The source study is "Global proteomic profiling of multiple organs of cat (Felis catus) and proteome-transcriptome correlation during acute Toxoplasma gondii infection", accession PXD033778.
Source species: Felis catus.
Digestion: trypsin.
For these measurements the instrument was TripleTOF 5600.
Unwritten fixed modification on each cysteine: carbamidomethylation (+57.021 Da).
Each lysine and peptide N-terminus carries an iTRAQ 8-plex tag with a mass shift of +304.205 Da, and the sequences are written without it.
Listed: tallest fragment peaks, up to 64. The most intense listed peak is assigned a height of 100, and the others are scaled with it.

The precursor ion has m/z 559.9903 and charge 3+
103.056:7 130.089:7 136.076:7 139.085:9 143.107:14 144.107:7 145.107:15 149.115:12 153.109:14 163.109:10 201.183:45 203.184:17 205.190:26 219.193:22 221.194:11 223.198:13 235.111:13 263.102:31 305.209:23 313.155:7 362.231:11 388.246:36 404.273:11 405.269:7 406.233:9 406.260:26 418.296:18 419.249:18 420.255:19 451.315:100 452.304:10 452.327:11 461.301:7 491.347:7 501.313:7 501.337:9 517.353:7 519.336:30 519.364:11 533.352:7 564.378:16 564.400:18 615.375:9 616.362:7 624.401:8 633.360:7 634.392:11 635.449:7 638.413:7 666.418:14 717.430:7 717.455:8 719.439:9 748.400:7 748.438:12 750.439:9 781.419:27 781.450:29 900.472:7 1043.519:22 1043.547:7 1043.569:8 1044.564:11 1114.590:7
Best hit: NIIHGSDSVK
ID confidence: 0.90
Mods: only the fixed ones
Monoisotopic mass: 1676.9671 Da
Error: -10.7 ppm
Protein match: Nucleoside diphosphate kinase (NME2, A0ABI7Y4P9)
Organism: Felis catus
What each peak is: 451.315: y1+; 420.255: b5++; 419.249: b1+; 533.352: y2-NH3+